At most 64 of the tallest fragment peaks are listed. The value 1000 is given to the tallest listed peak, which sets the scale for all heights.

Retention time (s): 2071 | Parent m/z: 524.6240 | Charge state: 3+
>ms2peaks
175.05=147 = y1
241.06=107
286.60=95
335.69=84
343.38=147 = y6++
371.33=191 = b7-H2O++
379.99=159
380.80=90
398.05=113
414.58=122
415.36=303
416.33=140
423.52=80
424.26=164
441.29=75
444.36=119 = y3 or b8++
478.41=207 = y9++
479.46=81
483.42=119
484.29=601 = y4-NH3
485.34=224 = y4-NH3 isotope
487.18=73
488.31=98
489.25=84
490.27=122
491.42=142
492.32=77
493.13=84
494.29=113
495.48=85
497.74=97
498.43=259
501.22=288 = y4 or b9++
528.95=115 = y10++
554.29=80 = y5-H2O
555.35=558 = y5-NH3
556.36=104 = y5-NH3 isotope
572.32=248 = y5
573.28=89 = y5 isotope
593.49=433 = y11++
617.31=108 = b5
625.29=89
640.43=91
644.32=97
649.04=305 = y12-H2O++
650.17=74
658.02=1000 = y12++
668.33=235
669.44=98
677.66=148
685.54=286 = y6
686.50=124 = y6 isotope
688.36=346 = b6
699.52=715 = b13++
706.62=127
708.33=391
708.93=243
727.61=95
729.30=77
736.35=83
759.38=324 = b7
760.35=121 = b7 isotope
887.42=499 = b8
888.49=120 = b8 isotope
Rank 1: TREETAAQLAGLRR - 99%
Elemental formula: C64H114N24O22
Mass error: -2.4 ppm
Cleavages seen: 9 of 13
Measured neutral mass: 1570.850 Da
Residues whose order the peaks leave open: T1-R2, A10-R13

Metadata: The study covers Mus musculus and Rattus norvegicus. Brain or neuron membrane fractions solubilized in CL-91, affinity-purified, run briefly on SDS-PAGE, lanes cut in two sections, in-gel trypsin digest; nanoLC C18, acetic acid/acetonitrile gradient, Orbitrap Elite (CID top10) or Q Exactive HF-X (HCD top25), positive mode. Sample details: material: brain membrane fraction; treatment: affinity purification with anti-NXPH3; method: Orbitrap Elite, CID top10. The protein sample was treated with trypsin for digestion. Method used for fragmentation: CID. Fragments were measured at unit resolution, so match them within 0.5 m/z.